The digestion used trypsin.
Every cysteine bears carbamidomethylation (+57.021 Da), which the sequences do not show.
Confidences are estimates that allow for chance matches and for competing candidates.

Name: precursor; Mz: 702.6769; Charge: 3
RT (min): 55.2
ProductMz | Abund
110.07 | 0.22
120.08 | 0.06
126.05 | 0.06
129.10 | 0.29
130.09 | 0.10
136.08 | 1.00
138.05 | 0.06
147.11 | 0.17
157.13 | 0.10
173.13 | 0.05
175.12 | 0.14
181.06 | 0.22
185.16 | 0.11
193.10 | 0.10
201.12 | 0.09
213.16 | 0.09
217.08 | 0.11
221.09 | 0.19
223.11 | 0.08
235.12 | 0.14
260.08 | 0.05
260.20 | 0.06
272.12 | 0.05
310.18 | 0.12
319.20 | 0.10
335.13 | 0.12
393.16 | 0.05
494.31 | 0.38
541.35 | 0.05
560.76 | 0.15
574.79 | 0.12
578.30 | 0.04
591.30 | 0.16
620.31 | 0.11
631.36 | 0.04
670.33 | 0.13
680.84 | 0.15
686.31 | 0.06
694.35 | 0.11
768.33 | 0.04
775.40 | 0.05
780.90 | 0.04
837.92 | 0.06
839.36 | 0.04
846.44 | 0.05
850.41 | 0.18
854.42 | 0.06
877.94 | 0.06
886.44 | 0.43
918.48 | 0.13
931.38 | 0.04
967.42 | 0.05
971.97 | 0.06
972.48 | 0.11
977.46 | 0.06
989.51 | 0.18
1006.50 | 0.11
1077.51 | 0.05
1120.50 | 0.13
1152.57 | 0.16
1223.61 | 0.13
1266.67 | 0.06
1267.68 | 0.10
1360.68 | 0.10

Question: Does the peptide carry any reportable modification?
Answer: None to report.

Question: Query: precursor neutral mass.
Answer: (m/z − 1.00728) × 3 = 2105.009 Da.

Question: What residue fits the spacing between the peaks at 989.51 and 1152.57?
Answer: Observed 163.06, residue mass 163.06, matched to tyrosine (Y).

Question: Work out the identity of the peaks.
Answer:
- y1+ +K, 147.11
- y2+ +I, 260.20
- y4+ +PH, 494.31
- y5+ +H, 631.36
- y8+ +GET, 918.48
- y9+ +A, 989.51
- y10+ +Y, 1152.57
- y11+ +A, 1223.61
- y12+ +H, 1360.68
- y12++, 680.84
- y14++ +SL, 780.90
- y15++ +N, 837.92
- y16++ +P, 886.44
- y16+++, 591.30
- y18++ +GN, 971.97
- b2+ +YG, 221.09
- b3+ +N, 335.13
- y1-H2O+, 129.10
- y1-NH3+, 130.09
- y9-NH3+, 972.48
- y16-NH3++, 877.94
- a2+, 193.10
- int. SL-CO, 173.13
- int. SL, 201.12
- int. HP, 235.12
- int. PNSLHA, 620.31
- Imm-H, 110.07
- Imm-Y, 136.08

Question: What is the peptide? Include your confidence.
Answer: YGNPNSLHAYAGETHPHIK
Assignment confidence: almost certain